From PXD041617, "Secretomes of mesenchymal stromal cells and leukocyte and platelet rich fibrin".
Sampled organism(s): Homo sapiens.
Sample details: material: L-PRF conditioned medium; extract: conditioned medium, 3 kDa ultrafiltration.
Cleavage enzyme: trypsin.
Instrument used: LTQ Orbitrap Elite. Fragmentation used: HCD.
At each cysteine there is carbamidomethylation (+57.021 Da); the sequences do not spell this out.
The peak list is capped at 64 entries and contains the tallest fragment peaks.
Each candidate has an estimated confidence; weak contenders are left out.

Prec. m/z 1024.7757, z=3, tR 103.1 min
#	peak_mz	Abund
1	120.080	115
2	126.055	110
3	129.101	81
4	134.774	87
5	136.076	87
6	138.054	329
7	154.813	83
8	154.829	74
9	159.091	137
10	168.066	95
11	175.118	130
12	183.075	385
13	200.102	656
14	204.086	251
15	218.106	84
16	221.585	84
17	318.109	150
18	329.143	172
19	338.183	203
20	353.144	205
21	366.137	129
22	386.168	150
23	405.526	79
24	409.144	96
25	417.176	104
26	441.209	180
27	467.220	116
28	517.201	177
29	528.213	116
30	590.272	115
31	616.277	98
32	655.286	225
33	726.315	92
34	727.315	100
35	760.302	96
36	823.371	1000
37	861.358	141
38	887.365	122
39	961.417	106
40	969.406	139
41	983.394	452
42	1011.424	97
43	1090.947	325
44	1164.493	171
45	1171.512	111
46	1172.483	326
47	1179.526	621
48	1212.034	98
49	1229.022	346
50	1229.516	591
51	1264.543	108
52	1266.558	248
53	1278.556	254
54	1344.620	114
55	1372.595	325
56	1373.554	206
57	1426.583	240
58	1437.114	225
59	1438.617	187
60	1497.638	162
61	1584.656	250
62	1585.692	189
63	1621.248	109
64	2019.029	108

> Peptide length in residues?
27 amino acid residues.

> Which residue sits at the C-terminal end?
Arginine (R)

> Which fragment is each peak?
immonium Y: 136.076
immonium W: 159.091
y1+: 175.118
b2-NH3+: 183.075
b2+: 200.102
EGM internal: 318.109
b3+: 329.143
y2+: 338.183
b4+: 386.168
EGMV internal: 417.176
y3+: 467.220
b5+: 517.201
y10++: 590.272
b6+: 616.277
y5+: 655.286
y6+: 726.315
y7+: 823.371
y15++: 861.358
y17++: 969.406
y8+: 983.394
y19++: 1090.947
y20++: 1172.483
y10+: 1179.526
y21++: 1229.022
b23-NH3++: 1229.516
y11+: 1266.558
y22++: 1278.556
y24++: 1372.595
y12+: 1426.583
y25++: 1437.114
y13+: 1497.638
y14+: 1584.656

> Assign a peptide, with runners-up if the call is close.
- AQEGMVLYGWTDHSACSPVCPAGMEYR | 0.99

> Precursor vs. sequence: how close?
Calculation gives m/z 1024.7751, hence an error of +0.6 ppm.

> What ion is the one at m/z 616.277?
The signal at m/z 616.277 corresponds to b6+, namely the first 6 residues (AQEGMV), charge 1+.

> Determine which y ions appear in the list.
y1, y2, y3, y5, y6, y7, y8, y10, y11, y12, y13, y14, y15, y17, y19, y20, y21, y22, y24 and y25.

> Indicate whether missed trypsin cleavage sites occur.
Zero.